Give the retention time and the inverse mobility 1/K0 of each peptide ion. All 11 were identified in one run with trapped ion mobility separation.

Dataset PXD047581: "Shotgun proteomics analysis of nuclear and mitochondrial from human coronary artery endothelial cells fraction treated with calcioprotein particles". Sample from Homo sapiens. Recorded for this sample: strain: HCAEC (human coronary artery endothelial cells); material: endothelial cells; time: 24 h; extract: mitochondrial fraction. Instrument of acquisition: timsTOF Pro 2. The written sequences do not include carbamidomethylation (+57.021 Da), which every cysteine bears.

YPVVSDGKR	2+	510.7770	8.9	0.851
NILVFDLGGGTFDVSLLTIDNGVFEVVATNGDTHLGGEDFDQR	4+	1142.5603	54.5	1.043
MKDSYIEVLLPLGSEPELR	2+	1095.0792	47.1	1.224
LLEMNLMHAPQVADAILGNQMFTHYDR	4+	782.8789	50.2	0.944
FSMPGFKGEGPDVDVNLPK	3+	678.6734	39.5	0.907
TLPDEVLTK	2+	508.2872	21.8	0.804
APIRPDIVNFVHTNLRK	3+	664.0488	29.2	0.944
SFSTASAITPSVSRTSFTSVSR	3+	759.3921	29.5	0.912
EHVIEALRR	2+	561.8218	9.8	0.863
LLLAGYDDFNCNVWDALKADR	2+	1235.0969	48.2	1.318
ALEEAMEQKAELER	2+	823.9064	19.4	1.097